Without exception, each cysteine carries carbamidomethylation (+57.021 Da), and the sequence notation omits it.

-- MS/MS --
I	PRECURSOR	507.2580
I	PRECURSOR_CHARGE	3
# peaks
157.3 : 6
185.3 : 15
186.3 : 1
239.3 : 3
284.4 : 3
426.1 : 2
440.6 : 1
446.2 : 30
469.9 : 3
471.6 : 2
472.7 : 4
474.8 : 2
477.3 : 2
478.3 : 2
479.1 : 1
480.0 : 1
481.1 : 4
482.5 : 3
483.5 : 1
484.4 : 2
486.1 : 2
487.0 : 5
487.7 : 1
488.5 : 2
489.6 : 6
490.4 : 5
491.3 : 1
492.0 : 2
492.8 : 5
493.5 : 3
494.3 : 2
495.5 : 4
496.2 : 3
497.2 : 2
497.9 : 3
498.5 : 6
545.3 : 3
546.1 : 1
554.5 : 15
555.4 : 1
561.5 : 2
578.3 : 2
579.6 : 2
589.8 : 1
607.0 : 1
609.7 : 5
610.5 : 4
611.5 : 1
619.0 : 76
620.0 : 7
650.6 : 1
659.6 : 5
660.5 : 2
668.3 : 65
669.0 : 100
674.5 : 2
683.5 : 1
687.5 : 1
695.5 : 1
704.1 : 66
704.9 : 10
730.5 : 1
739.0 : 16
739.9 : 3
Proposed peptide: LAVEEQGSKTDQSK (prob. 99%)
Modified residues: none; Formula: C62H106N18O26; Calculated mass: 1518.7526 Da; Share of listed intensity explained: 50%; Cleavages seen: 6 of 13; Observed mass: 1518.752 Da; Residues whose order the peaks leave open: E5-K9, D11-K14
Marked peaks: 185.3: b2, 446.2: y12³⁺, 477.3: y4, 554.5: y10²⁺, 578.3: y5, 619.0: y11²⁺, 668.3: y12²⁺, 704.1: y13²⁺

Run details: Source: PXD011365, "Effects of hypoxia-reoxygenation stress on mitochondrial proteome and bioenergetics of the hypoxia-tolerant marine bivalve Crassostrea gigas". The sample analysed here came from Magallana gigas. The sample: material: gill mitochondria; extract: phosphoprotein-enriched mitochondrial proteins. Digestion was done with trypsin. MS2 resolution: low (0.5 m/z tolerance).